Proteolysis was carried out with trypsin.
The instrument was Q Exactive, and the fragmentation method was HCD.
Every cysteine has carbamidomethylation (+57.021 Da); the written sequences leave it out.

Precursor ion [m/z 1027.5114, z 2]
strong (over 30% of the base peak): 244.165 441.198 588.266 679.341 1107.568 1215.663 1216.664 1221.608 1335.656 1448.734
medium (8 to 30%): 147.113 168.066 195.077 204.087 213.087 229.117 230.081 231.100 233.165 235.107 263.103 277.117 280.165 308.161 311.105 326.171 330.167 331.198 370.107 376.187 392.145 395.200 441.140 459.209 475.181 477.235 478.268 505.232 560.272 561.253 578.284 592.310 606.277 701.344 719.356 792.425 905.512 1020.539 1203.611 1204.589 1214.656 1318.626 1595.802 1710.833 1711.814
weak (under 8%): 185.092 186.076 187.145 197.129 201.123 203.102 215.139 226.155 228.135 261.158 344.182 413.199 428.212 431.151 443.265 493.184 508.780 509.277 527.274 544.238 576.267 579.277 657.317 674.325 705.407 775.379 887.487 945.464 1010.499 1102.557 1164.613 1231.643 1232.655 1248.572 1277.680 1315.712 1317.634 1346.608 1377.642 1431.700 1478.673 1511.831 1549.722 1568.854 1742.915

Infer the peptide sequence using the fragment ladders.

With a charge of 2+, the precursor at m/z 1027.5114 amounts to 2053.008 Da as a neutral molecule.

With water plus a proton (19.018) as the starting point, the y ladder from the C-terminus reads:
y1 147.113: +128.095 = K
y2 244.165: +97.052 = P
y3 331.198: +87.033 = S
y4 478.268: +147.070 = F
y5 592.310: +114.042 = N
y6 679.341: +87.031 = S
y7 792.425: +113.084 = L/I
y8 905.512: +113.087 = L/I
y9 1020.539: +115.027 = D
y10 1107.568: +87.029 = S
y11 1221.608: +114.040 = N
y12 1335.656: +114.048 = N
y13 1448.734: +113.078 = L/I
y14 1595.802: +147.068 = F
y15 1710.833: +115.031 = D
From the last y ion to the intact peptide (MH+): 343.18 = a gap (residues unknown)

b series read N-terminus first; origin at a proton (1.007):
b2 231.100: +230.093 = possibly E + T, or M + V (order not shown)
b3 344.182: +113.082 = L/I
b4 459.209: +115.027 = D
b5 606.277: +147.068 = F
b6 719.356: +113.079 = L/I

Together the steps give [230.093]LDFLNNSDLLSNFSPK, with each open stretch written as its mass. I and L are not distinguished.

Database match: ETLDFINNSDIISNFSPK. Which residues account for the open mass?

230.093 Da is ET, whose residues add up to 230.090.
Calculated mass 2053.000 Da; observed 2053.008 Da.

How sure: 0.99
Peaks accounted for:
y1+	147.11
y2+	244.17
y3+	331.20
y4+	478.27
y5+	592.31
y6+	679.34
y7+	792.43
y8+	905.51
y9+	1020.54
y10+	1107.57
y11+	1221.61
y12+	1335.66
y13+	1448.73
y14+	1595.80
y15+	1710.83
b2+	231.10
b3+	344.18
b4+	459.21
b5+	606.28
b6+	719.36
y2-H2O+	226.16
y8-H2O+	887.49
y11-H2O+	1203.61
y11-NH3+	1204.59
y12-H2O+	1317.63
y12-NH3+	1318.63
y13-NH3+	1431.70
b2-H2O+	213.09
b3-H2O+	326.17
b4-H2O+	441.20
b5-H2O+	588.27
b6-H2O+	701.34
a2+	203.10
a5+	578.28
int SP	185.09
int TL-CO	187.15
int TL-H2O	197.13
int IS	201.12
int TL	215.14
int IN	228.14
int LD	229.12
int FI-CO	233.17
int FS	235.11
int FI	261.16
int DF	263.10
int TLD	330.17
int LDF	376.19
int NNSD	431.15
int TLDF	477.24